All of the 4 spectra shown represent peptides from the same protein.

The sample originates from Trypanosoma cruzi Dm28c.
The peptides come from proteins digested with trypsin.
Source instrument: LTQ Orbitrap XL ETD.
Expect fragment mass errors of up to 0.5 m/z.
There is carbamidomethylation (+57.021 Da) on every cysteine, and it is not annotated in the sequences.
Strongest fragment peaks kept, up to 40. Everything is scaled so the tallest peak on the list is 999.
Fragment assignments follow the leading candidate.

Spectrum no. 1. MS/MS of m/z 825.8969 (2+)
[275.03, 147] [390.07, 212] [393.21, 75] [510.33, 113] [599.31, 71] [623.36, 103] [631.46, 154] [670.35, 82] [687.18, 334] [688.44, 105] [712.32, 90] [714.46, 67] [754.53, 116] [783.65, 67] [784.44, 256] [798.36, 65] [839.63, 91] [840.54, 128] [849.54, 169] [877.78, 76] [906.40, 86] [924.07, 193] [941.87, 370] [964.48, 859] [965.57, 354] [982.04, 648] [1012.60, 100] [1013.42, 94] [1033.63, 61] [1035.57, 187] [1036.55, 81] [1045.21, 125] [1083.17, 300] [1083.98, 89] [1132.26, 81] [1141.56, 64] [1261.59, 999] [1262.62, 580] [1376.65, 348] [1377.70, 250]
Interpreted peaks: y4 = 510.33 | y5 = 623.36 | y6 = 754.53 | y8 = 964.48 | y9 = 1035.57 | y11 = 1261.59 | y11²⁺ = 631.46 | y12 = 1376.65 | b2 = 275.03 | b3 = 390.07 | b6 = 687.18 | b10 = 1141.56 | y7-H2O = 849.54 | b5-NH3 = 599.31 | y8 isotope = 965.57 | y9 isotope = 1036.55 | y11 isotope = 1262.62 | y12 isotope = 1377.70
Proposed peptide: NCDPEAPLMLYISK
Conf.: confident, 99%

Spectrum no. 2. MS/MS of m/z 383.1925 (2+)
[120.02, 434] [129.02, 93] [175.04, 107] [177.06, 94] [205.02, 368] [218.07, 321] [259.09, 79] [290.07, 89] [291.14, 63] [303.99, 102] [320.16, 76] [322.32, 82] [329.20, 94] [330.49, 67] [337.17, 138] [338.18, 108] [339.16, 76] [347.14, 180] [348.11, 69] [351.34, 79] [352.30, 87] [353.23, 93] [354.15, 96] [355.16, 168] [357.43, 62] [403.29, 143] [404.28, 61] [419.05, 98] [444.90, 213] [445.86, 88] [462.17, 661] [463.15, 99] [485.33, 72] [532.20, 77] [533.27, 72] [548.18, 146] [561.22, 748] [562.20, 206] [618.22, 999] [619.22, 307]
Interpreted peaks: y2 = 218.07 | y3 = 347.14 | y4 = 462.17 | y5 = 561.22 | y6 = 618.22 | b2 = 205.02 | b3 = 303.99 | b4 = 419.05 | b5 = 548.18 | y1-H2O = 129.02 | y3-H2O = 329.20 | a2 = 177.06 | y4 isotope = 463.15 | y5 isotope = 562.20
Proposed peptide: FGVDEAK
Conf.: confident, 99%

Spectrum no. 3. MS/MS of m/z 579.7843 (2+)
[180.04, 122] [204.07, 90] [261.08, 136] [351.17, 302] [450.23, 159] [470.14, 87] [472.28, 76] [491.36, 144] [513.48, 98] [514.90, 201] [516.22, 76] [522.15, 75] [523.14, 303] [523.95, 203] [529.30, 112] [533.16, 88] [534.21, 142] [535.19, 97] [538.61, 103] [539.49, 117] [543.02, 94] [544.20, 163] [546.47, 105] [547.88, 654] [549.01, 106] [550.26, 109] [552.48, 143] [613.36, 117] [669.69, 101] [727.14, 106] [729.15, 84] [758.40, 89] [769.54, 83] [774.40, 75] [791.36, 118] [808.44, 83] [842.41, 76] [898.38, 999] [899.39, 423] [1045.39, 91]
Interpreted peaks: y2 = 204.07 | y3 = 351.17 | y4 = 450.23 | y5 = 613.36 | y8 = 898.38 | y9 = 1045.39 | y9²⁺ = 523.14 | b2 = 261.08 | b7 = 808.44 | b7-NH3 = 791.36 | y8 isotope = 899.39
Proposed peptide: IM[+15.9949]GNNYVFGK
Conf.: confident, 99%

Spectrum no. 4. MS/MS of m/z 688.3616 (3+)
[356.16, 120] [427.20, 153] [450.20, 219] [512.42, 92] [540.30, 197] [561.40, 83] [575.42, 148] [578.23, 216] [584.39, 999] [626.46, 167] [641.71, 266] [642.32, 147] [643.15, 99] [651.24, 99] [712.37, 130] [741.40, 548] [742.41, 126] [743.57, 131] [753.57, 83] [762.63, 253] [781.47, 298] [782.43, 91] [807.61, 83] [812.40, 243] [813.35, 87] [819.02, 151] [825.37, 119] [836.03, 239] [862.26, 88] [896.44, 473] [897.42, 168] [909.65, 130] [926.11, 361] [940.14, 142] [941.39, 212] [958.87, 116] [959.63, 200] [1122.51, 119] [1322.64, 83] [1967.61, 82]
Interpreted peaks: y4 = 450.20 | y5 = 578.23 | y6 = 741.40 | y7 = 812.40 | y8 = 941.39 | y10²⁺ = 584.39 | y11²⁺ = 641.71 | y13²⁺ = 762.63 | y14²⁺ = 819.02 | y16²⁺ = 940.14 | b4 = 427.20 | b5 = 540.30 | b7 = 781.47 | b8 = 896.44 | b10 = 1122.51 | b11²⁺ = 626.46 | b12 = 1322.64 | b13²⁺ = 743.57 | b14²⁺ = 807.61 | b15²⁺ = 836.03 | b16²⁺ = 909.65 | b17²⁺ = 958.87 | y10-H2O²⁺ = 575.42 | b6-NH3 = 651.24 | y6 isotope = 742.41 | b7 isotope = 782.43 | y7 isotope = 813.35 | b8 isotope = 897.42
Proposed peptide: AILELQLDPEEAYQGFVK
Conf.: confident, 99%

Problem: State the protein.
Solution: Elongation factor 2 (TCDM_01229, V5DRS6).

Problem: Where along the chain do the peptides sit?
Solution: AILELQLDPEEAYQGFVK (161-178), FGVDEAK (231-237), NCDPEAPLMLYISK (371-384), IMGNNYVFGK (413-422).

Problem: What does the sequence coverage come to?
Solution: Coverage: 49 of 750 residues, 7%.